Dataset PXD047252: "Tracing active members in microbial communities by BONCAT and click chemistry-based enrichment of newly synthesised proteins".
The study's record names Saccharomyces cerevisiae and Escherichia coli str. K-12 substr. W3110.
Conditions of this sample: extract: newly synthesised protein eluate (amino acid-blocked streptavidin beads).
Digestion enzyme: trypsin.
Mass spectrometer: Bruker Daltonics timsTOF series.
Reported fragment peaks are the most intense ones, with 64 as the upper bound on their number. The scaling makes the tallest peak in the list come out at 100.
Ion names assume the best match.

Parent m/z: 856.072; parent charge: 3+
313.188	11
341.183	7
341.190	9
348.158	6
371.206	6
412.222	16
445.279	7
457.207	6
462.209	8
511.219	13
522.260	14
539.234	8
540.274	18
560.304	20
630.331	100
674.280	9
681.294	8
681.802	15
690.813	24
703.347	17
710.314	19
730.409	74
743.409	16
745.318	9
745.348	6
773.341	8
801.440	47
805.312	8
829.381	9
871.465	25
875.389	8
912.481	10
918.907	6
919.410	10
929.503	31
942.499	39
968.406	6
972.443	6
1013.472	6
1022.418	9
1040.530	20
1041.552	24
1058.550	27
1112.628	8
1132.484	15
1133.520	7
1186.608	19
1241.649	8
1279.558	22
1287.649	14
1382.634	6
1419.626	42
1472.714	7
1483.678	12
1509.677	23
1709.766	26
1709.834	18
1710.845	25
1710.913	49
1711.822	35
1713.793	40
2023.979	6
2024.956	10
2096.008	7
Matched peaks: {"445.279": "y4", "560.304": "y5", "730.409": "y7", "801.440": "y8", "929.503": "y9", "1058.550": "y10", "1186.608": "y12", "1287.649": "y13", "341.183": "b4", "412.222": "b5", "540.274": "b6", "703.347": "b7", "875.389": "b9", "1132.484": "b11", "1279.558": "b12", "912.481": "y9-NH3", "1040.530": "y10-H2O", "522.260": "b6-H2O", "1419.626": "b14-H2O", "313.188": "a4"}
Likeliest peptide: SGPVAQYGDQEFTGAEQAVADINAK
How sure: 0.99
Other possibilities: none in contention
PTMs: none | Elemental formula: C110H168N30O41 | Intensity explained: 38% | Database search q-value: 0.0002 | Observed mass: 2565.194 Da | Order not fixed by the main ion series: S1-V4, G8-D9, Q10-E11, G14-A15, V19-A20, I22-K25